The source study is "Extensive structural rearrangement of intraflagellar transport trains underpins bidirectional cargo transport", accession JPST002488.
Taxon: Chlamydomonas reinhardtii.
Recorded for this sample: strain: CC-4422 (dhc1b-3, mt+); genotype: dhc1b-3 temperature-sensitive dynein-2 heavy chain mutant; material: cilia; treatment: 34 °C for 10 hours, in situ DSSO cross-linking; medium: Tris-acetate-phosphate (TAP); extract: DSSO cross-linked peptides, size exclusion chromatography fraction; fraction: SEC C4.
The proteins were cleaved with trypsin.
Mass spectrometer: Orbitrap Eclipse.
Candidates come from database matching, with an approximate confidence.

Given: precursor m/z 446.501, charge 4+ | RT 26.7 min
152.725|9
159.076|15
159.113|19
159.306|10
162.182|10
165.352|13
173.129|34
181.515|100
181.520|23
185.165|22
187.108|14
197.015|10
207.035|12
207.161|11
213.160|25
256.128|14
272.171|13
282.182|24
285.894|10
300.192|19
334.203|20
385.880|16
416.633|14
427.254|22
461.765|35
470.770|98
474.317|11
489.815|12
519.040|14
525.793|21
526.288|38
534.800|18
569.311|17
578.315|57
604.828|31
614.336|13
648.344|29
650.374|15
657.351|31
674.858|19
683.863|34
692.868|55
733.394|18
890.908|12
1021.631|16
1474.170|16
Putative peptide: VSLVASASQSSVAAPRPR
Chance of being right: 99%
PTMs: none
Formula: C75H131N25O25
Calculated monoisotopic mass: 1781.9748 Da
Bond coverage: 10 of 17
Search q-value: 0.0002
Protein's organism: Chlamydomonas reinhardtii
Peak labels: 159.076 internal-AS, 159.113 a2, 185.165 internal-LV-CO, 187.108 b2, 213.160 internal-LV, 272.171 y2, 282.182 b3-H2O, 300.192 b3, 334.203 y6(2+), 385.880 y11(3+), 427.254 y8(2+), 461.765 y9-H2O(2+), 470.770 y9(2+), 525.793 y10-H2O(2+), 526.288 y10-NH3(2+), 534.800 y10(2+), 569.311 y11-H2O(2+), 578.315 y11(2+), 604.828 y12-H2O(2+), 648.344 y13-H2O(2+), 650.374 y6-NH3, 657.351 y13(2+), 683.863 y14-H2O(2+), 692.868 y14(2+), 733.394 y15-H2O(2+)